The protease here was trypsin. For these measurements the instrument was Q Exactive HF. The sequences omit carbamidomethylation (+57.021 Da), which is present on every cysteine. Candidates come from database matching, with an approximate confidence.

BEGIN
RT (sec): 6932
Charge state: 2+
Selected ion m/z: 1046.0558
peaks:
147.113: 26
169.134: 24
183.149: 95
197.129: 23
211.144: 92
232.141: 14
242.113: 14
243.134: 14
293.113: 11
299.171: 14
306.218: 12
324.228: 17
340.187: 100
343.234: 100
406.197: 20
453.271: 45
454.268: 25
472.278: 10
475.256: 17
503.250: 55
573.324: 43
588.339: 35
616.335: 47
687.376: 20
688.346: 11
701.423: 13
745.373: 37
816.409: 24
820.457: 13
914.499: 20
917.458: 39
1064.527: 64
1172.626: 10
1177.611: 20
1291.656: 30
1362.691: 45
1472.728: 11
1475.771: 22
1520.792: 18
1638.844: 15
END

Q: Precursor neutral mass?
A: Neutral mass = 2 × (m/z − 1.00728) = 2090.097 Da.

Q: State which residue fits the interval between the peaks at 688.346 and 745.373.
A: Gap of 57.027 observed, consistent with residue mass 57.021 for glycine (G).

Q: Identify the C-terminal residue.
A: Lysine, written K.

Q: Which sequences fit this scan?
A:
* LPIEYLANIFTAGDTEPVK - 99%

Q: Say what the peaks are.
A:
ion	m/z
y1	147.113
int(PV-CO)	169.134
a2	183.149
int(PV)	197.129
b2	211.144
int(IE)	243.134
int(EY)	293.113
int(LAN)	299.171
b3-H2O	306.218
b3	324.228
int(PIE)	340.187
y3	343.234
int(IEY)	406.197
b4	453.271
y4-H2O	454.268
y4	472.278
int(PIEY)	503.250
y5	573.324
a5	588.339
b5	616.335
int(PIEYLA)	687.376
y6	688.346
y7	745.373
y8	816.409
b8	914.499
y9	917.458
y10	1064.527
y11	1177.611
y12	1291.656
y13	1362.691
y14	1475.771
y15	1638.844

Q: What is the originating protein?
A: Nitrate reductase (narH, A0AA40JMX6), residues 387 to 405 (shared; other genes: 2).

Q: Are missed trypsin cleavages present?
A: Count: 0.

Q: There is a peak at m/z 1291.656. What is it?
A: The peak at m/z 1291.656 is the ion y12, which here means the last 12 residues (NIFTAGDTEPVK), charge 1+.